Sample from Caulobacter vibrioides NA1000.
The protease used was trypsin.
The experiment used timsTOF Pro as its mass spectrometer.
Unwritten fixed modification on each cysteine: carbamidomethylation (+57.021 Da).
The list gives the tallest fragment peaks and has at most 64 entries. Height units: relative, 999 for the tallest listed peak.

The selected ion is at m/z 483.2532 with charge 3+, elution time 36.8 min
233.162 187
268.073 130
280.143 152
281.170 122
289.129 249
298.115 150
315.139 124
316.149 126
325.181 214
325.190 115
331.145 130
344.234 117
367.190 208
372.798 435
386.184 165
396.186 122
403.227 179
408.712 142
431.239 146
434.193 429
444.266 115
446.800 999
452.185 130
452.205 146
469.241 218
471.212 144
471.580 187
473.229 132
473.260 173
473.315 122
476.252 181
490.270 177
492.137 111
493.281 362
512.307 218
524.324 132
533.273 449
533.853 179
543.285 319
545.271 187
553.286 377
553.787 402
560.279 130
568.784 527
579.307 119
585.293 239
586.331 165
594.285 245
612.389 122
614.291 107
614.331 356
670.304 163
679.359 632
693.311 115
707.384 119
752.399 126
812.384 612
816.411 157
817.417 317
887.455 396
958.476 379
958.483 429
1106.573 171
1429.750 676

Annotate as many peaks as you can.
679.359 y5 | 568.784 b10-H2O++ | 533.273 b9-H2O++ | 958.483 y8 | 553.787 y9++ isotope | 887.455 y7 | 553.286 y9++ | 493.281 y4 | 614.331 b6-H2O | 543.285 b5-H2O | 469.241 b8-H2O++ | 476.252 y4-NH3 | 490.270 b4 | 386.184 WQA internal | 816.411 y6 | 280.143 AAH internal | 452.205 HWQ internal | 408.712 y6++ | 325.190 b3-H2O

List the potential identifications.
QTIFAAHWQAFK - 99%

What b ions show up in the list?
b4.

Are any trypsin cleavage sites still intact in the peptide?
None.